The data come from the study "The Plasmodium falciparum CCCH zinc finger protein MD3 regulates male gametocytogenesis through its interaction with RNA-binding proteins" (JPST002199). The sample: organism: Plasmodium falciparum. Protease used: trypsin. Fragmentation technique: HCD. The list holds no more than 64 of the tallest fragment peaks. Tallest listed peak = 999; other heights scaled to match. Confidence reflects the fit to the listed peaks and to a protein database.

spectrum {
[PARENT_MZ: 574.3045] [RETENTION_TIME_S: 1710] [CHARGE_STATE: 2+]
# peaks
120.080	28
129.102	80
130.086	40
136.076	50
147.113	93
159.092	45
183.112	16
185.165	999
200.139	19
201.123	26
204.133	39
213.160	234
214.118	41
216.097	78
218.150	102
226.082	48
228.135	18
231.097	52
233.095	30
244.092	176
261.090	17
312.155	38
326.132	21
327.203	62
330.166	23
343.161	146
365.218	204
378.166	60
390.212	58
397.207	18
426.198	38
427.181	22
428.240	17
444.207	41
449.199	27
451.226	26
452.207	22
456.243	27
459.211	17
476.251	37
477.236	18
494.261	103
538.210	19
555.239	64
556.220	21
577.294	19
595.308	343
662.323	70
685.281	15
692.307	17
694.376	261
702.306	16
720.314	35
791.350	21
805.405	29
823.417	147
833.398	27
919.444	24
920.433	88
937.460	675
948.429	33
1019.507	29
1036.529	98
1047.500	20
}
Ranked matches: {"MEEVVVSLNK": 0.60}
Measured neutral mass: 1146.594 Da
Identified fragments: 147.11 y1; 261.09 b2; 129.10 y1-H2O; 130.09 y1-NH3; 233.10 a2